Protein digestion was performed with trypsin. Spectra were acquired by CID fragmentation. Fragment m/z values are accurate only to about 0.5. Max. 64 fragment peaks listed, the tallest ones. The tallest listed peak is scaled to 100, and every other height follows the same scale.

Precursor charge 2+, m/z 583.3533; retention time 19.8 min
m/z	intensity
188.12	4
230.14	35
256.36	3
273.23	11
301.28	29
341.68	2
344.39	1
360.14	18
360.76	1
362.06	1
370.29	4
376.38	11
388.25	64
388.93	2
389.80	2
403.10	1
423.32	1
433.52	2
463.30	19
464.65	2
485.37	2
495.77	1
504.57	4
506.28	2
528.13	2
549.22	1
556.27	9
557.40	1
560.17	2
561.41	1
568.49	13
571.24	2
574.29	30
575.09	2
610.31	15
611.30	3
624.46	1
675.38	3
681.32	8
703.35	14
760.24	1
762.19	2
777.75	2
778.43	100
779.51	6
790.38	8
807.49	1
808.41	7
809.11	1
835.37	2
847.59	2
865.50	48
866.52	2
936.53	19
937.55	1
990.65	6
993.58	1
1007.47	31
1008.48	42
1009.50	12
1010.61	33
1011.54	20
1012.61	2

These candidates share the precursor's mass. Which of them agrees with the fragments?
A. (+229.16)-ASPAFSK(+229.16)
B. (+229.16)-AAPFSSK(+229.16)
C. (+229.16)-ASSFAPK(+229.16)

A

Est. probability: 99%
Peak labels: 273.23 -> a1+, 301.28 -> b1+, 360.14 -> a2+, 370.29 -> b2-H2O+, 376.38 -> y1+, 388.25 -> b2+, 463.30 -> y2+, 556.27 -> b4+, 557.40 -> b4+ isotope, 574.29 -> precursor-H2O++, 610.31 -> y3+, 611.30 -> y3+ isotope, 675.38 -> a5+, 681.32 -> y4+, 703.35 -> b5+, 778.43 -> y5+, 779.51 -> y5+ isotope, 790.38 -> b6+, 865.50 -> y6+, 866.52 -> y6+ isotope